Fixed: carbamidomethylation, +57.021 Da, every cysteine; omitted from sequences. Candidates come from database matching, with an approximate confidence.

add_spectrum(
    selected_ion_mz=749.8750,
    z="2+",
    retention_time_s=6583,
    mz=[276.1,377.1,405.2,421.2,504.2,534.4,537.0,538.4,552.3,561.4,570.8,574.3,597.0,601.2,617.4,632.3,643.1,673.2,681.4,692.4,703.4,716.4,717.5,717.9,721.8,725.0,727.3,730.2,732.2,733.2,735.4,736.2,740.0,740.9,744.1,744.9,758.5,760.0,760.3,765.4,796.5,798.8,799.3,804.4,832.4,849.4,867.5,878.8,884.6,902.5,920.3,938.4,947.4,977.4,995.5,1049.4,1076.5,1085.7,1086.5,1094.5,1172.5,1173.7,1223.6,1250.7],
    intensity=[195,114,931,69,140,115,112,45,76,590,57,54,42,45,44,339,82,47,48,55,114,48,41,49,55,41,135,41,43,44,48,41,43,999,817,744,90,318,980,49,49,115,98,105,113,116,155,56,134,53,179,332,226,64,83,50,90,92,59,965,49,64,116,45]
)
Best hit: TFGVFDEAAGVETR - 0.99
Modifications: none | Formula: C66H99N17O23 | Calculated monoisotopic mass: 1497.7100 Da | Matched intensity: 53% | Bond coverage: 9 of 13 | Protein match: Alkyl hydroperoxide reductase C (dsmv_3169, S7TDC0) | Residues: 40-53 | Species: Desulfococcus multivorans | Neutral mass: 1497.735 Da | Order taken from the database: T1-F2, G3-V4, V11-E12, T13-R14
Assigned peaks: 276.1 is y2 +TR | 504.2 is y4 +VE | 561.4 is y5 +G | 632.3 is y6 +A | 703.4 is y7 +A | 832.4 is y8 +E | 947.4 is y9 +D | 1094.5 is y10 +F | 1250.7 is y12 +GV | 552.3 is b5 | 796.5 is b7 +DE | 867.5 is b8 +A | 938.4 is b9 +A | 995.5 is b10 +G | 1223.6 is b12 +VE | 534.4 is b5-18 | 849.4 is b8-18 | 920.3 is b9-18 | 977.4 is b10-18 | 405.2 is y3 or b4 | 1076.5 is b11-18 or y10-18 | 740.9 is precursor-18^2

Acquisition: Derived from Desulfococcus multivorans DSM 2059. The sample: strain: 1be1 (DSM 2059); material: cells; extract: whole-cell lysate, tryptic digest (soluble proteins, shotgun). Peptides were produced with trypsin as the protease. Instrument | Bruker Daltonics amaZon series. The fragment scans are low resolution (about ±0.5 m/z).